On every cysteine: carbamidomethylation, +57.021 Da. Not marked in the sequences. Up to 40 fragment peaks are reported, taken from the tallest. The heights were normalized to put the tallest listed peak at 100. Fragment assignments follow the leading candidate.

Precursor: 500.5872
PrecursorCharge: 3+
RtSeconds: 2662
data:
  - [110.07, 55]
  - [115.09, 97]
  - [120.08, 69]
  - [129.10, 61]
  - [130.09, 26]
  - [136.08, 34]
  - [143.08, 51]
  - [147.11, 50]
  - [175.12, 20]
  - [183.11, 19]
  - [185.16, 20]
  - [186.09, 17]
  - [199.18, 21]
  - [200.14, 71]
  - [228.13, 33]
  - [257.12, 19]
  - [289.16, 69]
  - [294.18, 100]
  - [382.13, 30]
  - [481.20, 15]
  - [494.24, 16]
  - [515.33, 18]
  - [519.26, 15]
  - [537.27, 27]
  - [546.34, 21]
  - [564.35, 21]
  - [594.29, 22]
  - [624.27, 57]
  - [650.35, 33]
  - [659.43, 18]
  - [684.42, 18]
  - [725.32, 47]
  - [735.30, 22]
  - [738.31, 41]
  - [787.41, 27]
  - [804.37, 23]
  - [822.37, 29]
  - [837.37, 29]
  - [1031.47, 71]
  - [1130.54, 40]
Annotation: 110.07: H immonium, 115.09: a2, 120.08: F immonium, 129.10: y1-18, 130.09: y1-17, 143.08: b2, 147.11: y1, 186.09: int(AN), 200.14: int(NL-28), 228.13: int(NL), 257.12: b3, 294.18: y2, 382.13: int(DEH), 481.20: int(VDEH), 494.24: int(HIQD), 519.26: y4-18, 537.27: y4, 650.35: y5, 787.41: y6, 1031.47: y8, 1130.54: y9
Peptide: AANLVDEHIQDFK
Reliability: 0.99
Modified residues: none
Molecular formula: C66H102N18O22
Calculated monoisotopic mass: 1498.7416 Da
Matched intensity: 63%
Protein match: Dolichyl-diphosphooligosaccharide--protein glycosyltransferase subunit 1 (A0A3Q0KK07)
Organism: Schistosoma mansoni
Probably mixed in: LLVHTIPTGYDNR [z=3] - 175.12: y1, 289.16: y2, 564.35: b5, 624.27: y5, 725.32: y6, 822.37: y7

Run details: Organism of origin: Schistosoma mansoni. Recorded for this sample: material: esophageal fragment of adult worm; time: adult, 45 days after mouse infection. Enzyme used for proteolysis: trypsin. Acquisition was done on Q Exactive HF.